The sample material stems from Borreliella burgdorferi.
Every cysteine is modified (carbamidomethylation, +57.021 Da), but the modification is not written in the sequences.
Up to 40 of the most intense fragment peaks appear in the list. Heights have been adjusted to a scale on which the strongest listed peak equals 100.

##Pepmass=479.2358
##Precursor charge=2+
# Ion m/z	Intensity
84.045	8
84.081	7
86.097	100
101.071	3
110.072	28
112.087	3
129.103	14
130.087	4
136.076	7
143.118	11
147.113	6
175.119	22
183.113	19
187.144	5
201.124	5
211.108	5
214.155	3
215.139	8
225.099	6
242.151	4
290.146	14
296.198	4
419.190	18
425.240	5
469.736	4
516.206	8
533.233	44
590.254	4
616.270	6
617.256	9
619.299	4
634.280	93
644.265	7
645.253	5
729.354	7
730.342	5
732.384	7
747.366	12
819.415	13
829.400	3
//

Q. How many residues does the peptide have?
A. 8 amino acid residues.

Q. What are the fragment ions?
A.
mz,ion
175.119,y1 +R
290.146,y2 +D
419.190,y3 +E
533.233,y4 +N
634.280,y5 +T
747.366,y6 +I
211.108,b2 +[Glu->pyro-Glu]-EV
425.240,b4 +IT
516.206,y4-NH3
616.270,y5-H2O
617.256,y5-NH3
729.354,y6-H2O
730.342,y6-NH3
829.400,y7-NH3
84.045,a1
183.113,a2
296.198,a3
187.144,IT-CO internal
215.139,IT internal
86.097,Imm-L/I
112.087,Imm-R-NH3

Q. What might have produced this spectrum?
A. [Glu->pyro-Glu]-EVITNEDR
Probability correct: 99%
Not ruled out: -

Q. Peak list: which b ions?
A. b2 and b4.

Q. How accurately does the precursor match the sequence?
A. The m/z should be 479.2354 in theory, so the error is +0.8 ppm.

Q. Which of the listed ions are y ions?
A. y1, y2, y3, y4, y5 and y6.